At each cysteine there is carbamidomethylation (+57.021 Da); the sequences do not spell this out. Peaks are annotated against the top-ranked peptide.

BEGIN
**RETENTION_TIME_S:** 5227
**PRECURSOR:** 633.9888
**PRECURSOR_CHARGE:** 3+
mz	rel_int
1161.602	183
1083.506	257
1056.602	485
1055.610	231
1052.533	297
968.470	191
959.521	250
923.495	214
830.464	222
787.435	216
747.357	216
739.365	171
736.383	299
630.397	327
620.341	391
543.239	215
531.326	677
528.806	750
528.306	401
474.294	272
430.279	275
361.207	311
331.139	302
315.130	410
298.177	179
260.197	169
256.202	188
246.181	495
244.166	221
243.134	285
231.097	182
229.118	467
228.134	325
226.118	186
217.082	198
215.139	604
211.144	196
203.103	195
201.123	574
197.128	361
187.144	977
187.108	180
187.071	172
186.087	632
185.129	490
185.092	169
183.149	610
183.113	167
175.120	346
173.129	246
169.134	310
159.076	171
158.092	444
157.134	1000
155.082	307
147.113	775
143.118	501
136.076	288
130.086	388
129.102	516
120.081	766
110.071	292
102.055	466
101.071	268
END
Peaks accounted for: 147.113 y1+, 246.181 y2+, 361.207 y3+, 474.294 y4+, 830.464 y7+, 1161.602 y10+, 186.087 b2+, 315.130 b3+, 543.239 b5+, 739.365 b7+, 129.102 y1-H2O+, 130.086 y1-NH3+, 158.092 a2+, 298.177 int PVT, 101.071 Q immonium, 102.055 E immonium
Candidates:
#1 NAELDPVTTEEQVLDVK 0.99
Calculated mass: 1898.9473 Da
Share of listed intensity explained: 26%
Bonds covered: 9 of 16
Protein's organism: Homo sapiens
Neutral mass: 1898.945 Da
Order not shown by the fragments: N1-A2, L4-D5, P6-V7, T8-E10, E11-V13

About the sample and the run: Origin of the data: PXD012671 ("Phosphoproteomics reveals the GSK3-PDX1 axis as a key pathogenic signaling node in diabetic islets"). Species listed for the study: Homo sapiens and Mus musculus. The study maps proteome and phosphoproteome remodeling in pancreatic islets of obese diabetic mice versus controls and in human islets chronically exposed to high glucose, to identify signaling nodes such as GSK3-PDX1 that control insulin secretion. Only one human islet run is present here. Experimental condition: material: pancreatic islets. The enzyme used for digestion was trypsin. Instrument = Q Exactive; fragmentation = HCD.